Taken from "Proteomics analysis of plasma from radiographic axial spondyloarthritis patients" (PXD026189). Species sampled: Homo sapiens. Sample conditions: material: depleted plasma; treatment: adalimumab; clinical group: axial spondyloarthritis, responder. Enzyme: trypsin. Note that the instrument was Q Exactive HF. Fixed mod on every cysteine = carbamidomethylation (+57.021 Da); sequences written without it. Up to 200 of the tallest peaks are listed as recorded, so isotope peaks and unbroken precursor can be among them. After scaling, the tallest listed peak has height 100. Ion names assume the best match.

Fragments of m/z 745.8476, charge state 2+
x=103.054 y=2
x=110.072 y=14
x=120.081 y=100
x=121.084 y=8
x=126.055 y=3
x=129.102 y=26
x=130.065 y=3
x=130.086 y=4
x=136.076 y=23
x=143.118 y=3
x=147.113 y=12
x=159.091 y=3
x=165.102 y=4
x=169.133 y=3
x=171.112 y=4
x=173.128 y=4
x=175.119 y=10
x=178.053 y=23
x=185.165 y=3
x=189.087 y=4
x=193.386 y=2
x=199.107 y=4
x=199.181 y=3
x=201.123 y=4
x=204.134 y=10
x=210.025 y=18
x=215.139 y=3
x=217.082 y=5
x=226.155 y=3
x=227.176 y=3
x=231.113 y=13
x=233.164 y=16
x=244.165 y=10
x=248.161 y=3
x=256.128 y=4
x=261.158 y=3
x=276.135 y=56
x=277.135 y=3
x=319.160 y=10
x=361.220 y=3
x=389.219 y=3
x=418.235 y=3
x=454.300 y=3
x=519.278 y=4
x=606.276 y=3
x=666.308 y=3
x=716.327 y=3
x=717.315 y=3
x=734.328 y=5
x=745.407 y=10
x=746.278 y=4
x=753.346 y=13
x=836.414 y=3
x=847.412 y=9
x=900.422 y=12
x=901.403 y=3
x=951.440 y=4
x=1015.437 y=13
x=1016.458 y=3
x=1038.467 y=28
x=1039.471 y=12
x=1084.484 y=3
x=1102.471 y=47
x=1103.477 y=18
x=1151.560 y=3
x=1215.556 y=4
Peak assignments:
  147.113 y1
  204.134 y2
  319.160 y3
  418.235 y4
  519.278 y5
  666.308 y6
  753.346 y7
  900.422 y8
  1015.437 y9
  1102.471 y10
  1215.556 y11
  276.135 b3
  389.219 b4
  129.102 y1-H2O
  130.086 y1-NH3
  836.414 y8-CH4SO
  951.440 y9-CH4SO
  1038.467 y10-CH4SO
  1151.560 y11-CH4SO
  361.220 a4
  173.128 int(IS-CO)
  201.123 int(IS)
  233.164 int(FI-CO)
  261.158 int(FI)
  120.081 imm. F
  121.084 imm. F isotope
  277.135 b3 isotope
  1039.471 y10-CH4SO isotope
  1103.477 y10 isotope
Putative peptide: GAFISN[+0.9840]FSM[+15.9949]TVDGK
Posterior probability: 98%
Modified residues: deamidation on N6 and oxidation on M9; Monoisotopic mass: 1489.6759 Da; Error: +3.2 ppm; Matched intensity: 66%; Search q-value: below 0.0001; From protein: Inter-alpha-trypsin inhibitor heavy chain H2 (ITIH2, P19823); Protein positions: 113-126; Observed mass: 1489.681 Da; Stretches of unproven order: G1-F3